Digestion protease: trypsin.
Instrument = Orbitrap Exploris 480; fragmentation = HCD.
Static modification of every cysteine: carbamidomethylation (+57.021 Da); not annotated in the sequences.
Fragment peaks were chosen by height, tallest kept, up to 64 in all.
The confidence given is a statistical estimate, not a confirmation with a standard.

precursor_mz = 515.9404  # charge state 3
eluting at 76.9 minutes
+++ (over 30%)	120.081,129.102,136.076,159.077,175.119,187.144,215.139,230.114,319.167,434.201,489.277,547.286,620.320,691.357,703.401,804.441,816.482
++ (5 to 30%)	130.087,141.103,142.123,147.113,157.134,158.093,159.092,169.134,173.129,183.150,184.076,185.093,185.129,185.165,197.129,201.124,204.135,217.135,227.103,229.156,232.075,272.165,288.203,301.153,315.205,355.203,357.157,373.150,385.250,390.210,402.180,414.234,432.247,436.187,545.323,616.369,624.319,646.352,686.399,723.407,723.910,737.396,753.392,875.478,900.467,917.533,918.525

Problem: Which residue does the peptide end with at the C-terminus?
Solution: The residue is arginine (R).

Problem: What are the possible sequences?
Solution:
  FPLHELYVIDGSR: 99%

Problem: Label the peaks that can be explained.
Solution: [(691.357, "y12-NH3^2"), (319.167, "y3"), (120.081, "imm F"), (136.076, "imm Y"), (547.286, "y5"), (175.119, "y1"), (434.201, "y4"), (900.467, "b7"), (737.396, "b6"), (646.352, "y6"), (158.093, "y1-NH3"), (217.135, "a2"), (753.392, "int. PLHELY"), (624.319, "b5")]

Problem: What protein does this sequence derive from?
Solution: CAAX prenyl protease (STE24, A0ABP0BGU2, Sporothrix eucalyptigena), residues 247 to 259.

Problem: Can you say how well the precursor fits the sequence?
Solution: From the calculated m/z, 515.9402, an error of +0.4 ppm follows.